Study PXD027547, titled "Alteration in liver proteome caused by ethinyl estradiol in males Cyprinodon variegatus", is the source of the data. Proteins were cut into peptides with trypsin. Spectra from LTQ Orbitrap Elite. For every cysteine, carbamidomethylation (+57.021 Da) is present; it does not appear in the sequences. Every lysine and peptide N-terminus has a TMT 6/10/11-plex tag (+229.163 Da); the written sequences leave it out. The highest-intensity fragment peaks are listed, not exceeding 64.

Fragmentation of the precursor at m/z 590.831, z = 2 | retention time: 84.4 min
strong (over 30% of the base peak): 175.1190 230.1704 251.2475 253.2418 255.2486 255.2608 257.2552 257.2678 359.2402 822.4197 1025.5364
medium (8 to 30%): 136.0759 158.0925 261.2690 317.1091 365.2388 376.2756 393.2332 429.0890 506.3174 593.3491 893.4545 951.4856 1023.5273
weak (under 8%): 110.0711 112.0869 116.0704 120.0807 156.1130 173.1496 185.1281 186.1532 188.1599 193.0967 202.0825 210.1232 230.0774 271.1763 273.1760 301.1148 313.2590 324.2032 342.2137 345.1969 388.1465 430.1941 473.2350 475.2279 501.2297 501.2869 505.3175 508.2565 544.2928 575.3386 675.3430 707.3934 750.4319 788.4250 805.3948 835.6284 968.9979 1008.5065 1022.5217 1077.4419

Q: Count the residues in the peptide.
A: Residues: 8.

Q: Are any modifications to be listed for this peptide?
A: No.

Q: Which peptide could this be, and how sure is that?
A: {"YLSNDALR": 0.99}

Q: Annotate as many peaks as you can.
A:
ion	m/z
imm(R-NH3)	112.0869
imm(Y)	136.0759
y1-NH3	158.0925
y1	175.1190
cleaved tag	230.1704
y2-NH3	271.1763
internal NDA	301.1148
internal SND	317.1091
y3-NH3	342.2137
y3	359.2402
a1	365.2388
internal SNDA	388.1465
b1	393.2332
internal LSND	430.1941
b2	506.3174
b3-H2O	575.3386
b3	593.3491
y6	675.3430
b4	707.3934
y7	788.4250
b5-NH3	805.3948
b5	822.4197
b6	893.4545

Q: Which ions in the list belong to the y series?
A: y1, y3, y6 and y7.